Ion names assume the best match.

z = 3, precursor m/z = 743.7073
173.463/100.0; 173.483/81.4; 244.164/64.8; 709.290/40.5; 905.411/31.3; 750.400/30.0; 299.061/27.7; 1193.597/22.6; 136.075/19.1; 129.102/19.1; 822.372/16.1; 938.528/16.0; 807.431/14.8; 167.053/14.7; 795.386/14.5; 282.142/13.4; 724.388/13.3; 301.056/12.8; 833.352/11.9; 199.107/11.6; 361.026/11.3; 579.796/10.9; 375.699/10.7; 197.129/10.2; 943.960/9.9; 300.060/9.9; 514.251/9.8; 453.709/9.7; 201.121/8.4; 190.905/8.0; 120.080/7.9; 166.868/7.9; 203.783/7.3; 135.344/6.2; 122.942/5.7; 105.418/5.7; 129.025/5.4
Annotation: 244.164: y2 +PK | 795.386: y7 | 1193.597: y11 | 709.290: b6 | 822.372: b7 +I | 129.102: y1-H2O | 724.388: b7-H3PO4 | 905.411: b8-H2O | 938.528: b9-H3PO4 | 514.251: int. PTTVD | 136.075: imm Y
Possible peptides:
* KLS(+79.97)GDQITLPTTVDYSSVPK, probability 0.90
Precursor mass error: +1.0 ppm
Backbone bonds with an ion: 5 of 19
From protein: Receptor-binding cancer antigen expressed on SiSo cells (EBAG9, O00559)
Protein's organism: Homo sapiens
Order not fixed by the main ion series: K1-Q6, T8-L9, P10-V13, D14-V18, P19-K20

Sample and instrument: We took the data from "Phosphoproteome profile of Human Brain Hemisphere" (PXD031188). The analysed material came from Homo sapiens. The sample: material: brain, frontal cortex; hemisphere: left; extract: TiO2 phosphopeptide enrichment. Digestion enzyme: trypsin. Acquired on Orbitrap Fusion with HCD.